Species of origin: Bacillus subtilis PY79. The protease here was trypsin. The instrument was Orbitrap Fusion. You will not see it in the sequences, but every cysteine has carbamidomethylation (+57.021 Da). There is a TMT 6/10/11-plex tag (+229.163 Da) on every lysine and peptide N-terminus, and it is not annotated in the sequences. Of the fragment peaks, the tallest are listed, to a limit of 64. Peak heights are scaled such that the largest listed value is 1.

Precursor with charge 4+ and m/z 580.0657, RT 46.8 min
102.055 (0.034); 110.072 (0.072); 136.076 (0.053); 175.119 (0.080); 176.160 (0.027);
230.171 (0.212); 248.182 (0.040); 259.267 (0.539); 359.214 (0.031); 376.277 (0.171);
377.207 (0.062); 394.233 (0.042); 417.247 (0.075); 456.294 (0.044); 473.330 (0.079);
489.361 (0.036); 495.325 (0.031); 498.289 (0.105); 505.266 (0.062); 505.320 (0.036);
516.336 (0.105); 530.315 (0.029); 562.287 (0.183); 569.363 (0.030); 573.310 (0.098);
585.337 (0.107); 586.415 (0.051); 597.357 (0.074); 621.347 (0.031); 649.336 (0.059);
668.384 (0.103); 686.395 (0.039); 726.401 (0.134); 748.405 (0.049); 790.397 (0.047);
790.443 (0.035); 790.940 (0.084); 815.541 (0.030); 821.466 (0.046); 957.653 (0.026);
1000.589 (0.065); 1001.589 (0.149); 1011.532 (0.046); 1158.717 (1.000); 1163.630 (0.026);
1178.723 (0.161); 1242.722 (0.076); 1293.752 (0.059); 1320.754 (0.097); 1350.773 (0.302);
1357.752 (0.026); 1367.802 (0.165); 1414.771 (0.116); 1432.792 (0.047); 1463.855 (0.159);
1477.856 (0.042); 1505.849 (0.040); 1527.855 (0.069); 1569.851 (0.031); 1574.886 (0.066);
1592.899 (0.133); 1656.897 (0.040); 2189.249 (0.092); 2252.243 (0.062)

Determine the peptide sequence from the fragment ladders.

Precursor (4+) at m/z 580.0657: neutral mass 2316.234 Da.

y ladder from the C-terminus, baseline water + proton = 19.018:
y1 175.119: +156.101 = R
y? 649.336: +474.217 = a stretch of undetermined residues
y? 748.405: +99.069 = V
y? 1242.722: +494.317 = a gap that fits H + K(+229.16) (order open)
y? 1357.752: +115.030 = D
y? 1414.771: +57.019 = G
y? 1527.855: +113.084 = L/I
y? 1656.897: +129.042 = E
Step from the last y ion to MH+: 660.34 = a stretch of undetermined residues

Take a proton (1.007) as the start and read the b series from the N-terminus:
b1 377.207: +376.200 = M(+15.99) with the terminal +229.16
b2 505.266: +128.059 = Q
b3 562.287: +57.021 = G
b5 790.397: +228.110 = a gap that fits D + L/I, or E + V, or M + P (order open)
b? 1432.792: +642.395 = a stretch of undetermined residues
b? 1569.851: +137.059 = H

Between the cleavages of b 562.287 and y 1656.897, by the precursor mass: 99.06 = V
Between the cleavages of b 1432.792 and y 1242.722, by the precursor mass: 357.27 = K(+229.16)

What the steps support is M[Oxidation]QGVELGDKHV[474.217 Da]R; they leave the rest open. Any L could be I.

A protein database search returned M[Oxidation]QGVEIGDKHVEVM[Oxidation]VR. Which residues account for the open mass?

- EVM[Oxidation]V: calculated 474.215, observed 474.217
The whole peptide comes to 2316.234 Da, against 2316.234 measured.

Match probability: 99%
Annotated peaks:
ion	m/z
E immonium	102.055
H immonium	110.072
y1	175.119
cleaved tag	230.171
b1	377.207
y4-CH4SO	456.294
b3-CH4SO	498.289
b2	505.266
b3	562.287
y5-CH4SO	585.337
b4-CH4SO	597.357
y5	649.336
b5-CH4SO	726.401
y6	748.405
b5	790.397
y7-CH4SO	821.466
b8-CH4SO	1011.532
y8-CH4SO	1178.723
y8	1242.722
y9-CH4SO	1293.752
y10-CH4SO	1350.773
y9	1357.752
y10	1414.771
b9	1432.792
y11-CH4SO	1463.855
b10-CH4SO	1505.849
y11	1527.855
b10	1569.851
y12-CH4SO	1592.899
y12	1656.897